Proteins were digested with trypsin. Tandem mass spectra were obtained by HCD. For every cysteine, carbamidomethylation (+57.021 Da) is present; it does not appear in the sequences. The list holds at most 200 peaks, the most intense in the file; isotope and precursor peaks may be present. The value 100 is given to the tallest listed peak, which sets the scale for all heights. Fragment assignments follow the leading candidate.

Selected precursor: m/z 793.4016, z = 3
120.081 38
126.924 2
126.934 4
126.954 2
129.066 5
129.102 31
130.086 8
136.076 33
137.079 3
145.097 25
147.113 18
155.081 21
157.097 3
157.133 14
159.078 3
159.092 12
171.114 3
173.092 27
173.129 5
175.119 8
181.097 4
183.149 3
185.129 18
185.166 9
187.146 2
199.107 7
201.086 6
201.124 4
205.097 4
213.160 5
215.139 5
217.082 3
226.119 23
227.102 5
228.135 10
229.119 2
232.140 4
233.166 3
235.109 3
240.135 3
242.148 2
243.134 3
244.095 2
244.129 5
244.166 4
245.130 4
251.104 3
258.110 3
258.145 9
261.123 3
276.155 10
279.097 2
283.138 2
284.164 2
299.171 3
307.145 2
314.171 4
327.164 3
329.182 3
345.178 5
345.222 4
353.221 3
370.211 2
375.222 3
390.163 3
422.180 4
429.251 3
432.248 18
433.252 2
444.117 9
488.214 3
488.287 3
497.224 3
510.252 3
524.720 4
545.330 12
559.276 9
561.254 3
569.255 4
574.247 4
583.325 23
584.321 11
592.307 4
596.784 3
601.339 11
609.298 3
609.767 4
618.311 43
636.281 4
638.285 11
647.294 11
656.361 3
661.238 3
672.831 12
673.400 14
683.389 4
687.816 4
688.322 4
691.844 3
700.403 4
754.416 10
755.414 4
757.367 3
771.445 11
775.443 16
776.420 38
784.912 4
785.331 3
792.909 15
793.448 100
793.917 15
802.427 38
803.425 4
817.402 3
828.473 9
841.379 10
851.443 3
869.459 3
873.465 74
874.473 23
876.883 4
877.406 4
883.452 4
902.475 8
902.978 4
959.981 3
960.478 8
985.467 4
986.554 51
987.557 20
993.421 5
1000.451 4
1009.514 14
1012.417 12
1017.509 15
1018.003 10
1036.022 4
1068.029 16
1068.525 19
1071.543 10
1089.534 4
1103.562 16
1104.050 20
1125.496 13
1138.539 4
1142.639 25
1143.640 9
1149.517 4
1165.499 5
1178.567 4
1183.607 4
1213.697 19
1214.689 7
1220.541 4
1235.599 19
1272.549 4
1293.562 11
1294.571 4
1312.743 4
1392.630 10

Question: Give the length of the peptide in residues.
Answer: Residues: 23.

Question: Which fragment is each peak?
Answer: 147.113 = y1 +K, 276.155 = y2 +E, 375.222 = y3 +V, 432.248 = y4 +G, 545.330 = y5 +L, 673.400 = y6 +Q, 802.427 = y7 +E, 873.465 = y8 +A, 986.554 = y9 +I, 1142.639 = y11 +GV, 1213.697 = y12 +A, 1312.743 = y13 +V, 902.475 = y17++, 959.981 = y18++ +D, 1017.509 = y19++ +D, 1068.029 = y20++ +T, 1103.562 = y21++ +A, 173.092 = b2 +AT, 244.129 = b3 +A, 345.178 = b4 +T, 1165.499 = b11, 1293.562 = b13 +AG, 647.294 = b13++, 1392.630 = b14 +V, 129.102 = y1-H2O, 130.086 = y1-NH3, 258.145 = y2-H2O, 656.361 = y6-NH3, 1071.543 = y21-CH4SO++, 155.081 = b2-H2O, 226.119 = b3-H2O, 327.164 = b4-H2O, 524.720 = b10-H2O++, 574.247 = b11-H2O++, 609.767 = b12-H2O++, 638.285 = b13-H2O++, 687.816 = b14-H2O++, 145.097 = a2, 129.066 = internal AG, 157.097 = internal GV, 157.133 = internal IA-CO, 171.114 = internal VA, 185.129 = internal IA, 185.166 = internal VI-CO, 201.086 = internal AE, 201.124 = internal VE-CO, 213.160 = internal VI, 217.082 = internal TD, 228.135 = internal VAG, 229.119 = internal VE, 242.148 = internal QL, 258.110 = internal EQ, 299.171 = internal QLG, 314.171 = internal IAE, 433.252 = y4 isotope, 688.322 = b14-H2O++ isotope, 803.425 = y7 isotope, 874.473 = y8 isotope, 902.978 = y17++ isotope, 987.557 = y9 isotope, 1018.003 = y19++ isotope, 1068.525 = y20++ isotope, 1143.640 = y11 isotope, 1294.571 = b13 isotope

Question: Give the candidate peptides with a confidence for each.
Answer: ATATDDTM[Oxidation]DKVAGVIAEQLGVEK
Match confidence: 99%
Next best: none found

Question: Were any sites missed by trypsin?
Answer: The peptide has 1, after K10.